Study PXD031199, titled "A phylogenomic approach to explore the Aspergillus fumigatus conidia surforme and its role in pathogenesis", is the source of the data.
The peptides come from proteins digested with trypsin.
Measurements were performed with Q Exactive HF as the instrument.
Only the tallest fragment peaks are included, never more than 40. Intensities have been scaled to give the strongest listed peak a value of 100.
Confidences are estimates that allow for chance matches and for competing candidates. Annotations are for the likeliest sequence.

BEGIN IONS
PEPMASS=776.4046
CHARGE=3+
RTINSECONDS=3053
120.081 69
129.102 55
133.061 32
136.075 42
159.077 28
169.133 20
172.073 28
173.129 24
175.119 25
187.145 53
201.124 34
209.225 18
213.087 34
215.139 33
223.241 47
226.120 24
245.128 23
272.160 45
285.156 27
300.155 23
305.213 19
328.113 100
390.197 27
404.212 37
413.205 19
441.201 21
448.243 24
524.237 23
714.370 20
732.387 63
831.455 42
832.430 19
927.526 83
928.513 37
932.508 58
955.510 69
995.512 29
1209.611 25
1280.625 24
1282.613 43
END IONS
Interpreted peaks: F immonium (120.081); y1-H2O (129.102); b2 (172.073); int(ANV) (285.156); int(PDD) (328.113); y4 (448.243); int(PVPDD) (524.237); y6-H2O (714.370); y6 (732.387); y7 (831.455); y8 (932.508); b9 (955.510); b12 (1282.613)
Peptide: GNANVRFPVPDDITVK[Formyl]QATEK, 0.35
Precursor neutral mass: 2326.192 Da